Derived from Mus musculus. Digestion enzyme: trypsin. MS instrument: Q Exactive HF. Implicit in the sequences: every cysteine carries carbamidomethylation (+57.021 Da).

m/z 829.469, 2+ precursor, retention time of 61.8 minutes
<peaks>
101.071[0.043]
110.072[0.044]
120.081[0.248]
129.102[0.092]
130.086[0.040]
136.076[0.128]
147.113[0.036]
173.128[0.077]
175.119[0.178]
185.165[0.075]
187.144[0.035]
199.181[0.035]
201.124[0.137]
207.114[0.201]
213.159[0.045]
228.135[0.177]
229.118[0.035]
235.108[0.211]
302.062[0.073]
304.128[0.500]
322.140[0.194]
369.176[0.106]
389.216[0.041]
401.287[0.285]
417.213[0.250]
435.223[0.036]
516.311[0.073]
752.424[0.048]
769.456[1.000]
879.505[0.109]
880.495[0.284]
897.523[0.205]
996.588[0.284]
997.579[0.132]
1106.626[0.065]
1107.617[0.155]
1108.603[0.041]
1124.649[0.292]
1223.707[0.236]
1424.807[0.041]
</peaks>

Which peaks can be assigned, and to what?
| m/z | ion |
|---|---|
| 175.119 | y1 +R |
| 401.287 | y3 +II |
| 516.311 | y4 +D |
| 769.456 | y7 +PGV |
| 897.523 | y8 +Q |
| 996.588 | y9 +V |
| 1124.649 | y10 +Q |
| 1223.707 | y11 +V |
| 235.108 | b2 +SF |
| 322.140 | b3 +S |
| 435.223 | b4 +L |
| 752.424 | y7-NH3 |
| 879.505 | y8-H2O |
| 880.495 | y8-NH3 |
| 1106.626 | y10-H2O |
| 1107.617 | y10-NH3 |
| 304.128 | b3-H2O |
| 417.213 | b4-H2O |
| 207.114 | a2 |
| 173.128 | int SL-CO |
| 185.165 | int LV-CO |
| 201.124 | int SL |
| 213.159 | int LV |
| 228.135 | int VQ |
| 229.118 | int DI |
| 369.176 | int PGVD |
| 101.071 | imm(Q) |
| 120.081 | imm(F) |

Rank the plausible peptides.
SFSLVQVQPGVDIIR
Match probability: 99%
Also possible: n/a

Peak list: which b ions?
b2, b3 and b4.

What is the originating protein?
Large proline-rich protein BAG6 (Bag6, Q9Z1R2), residues 844 to 858.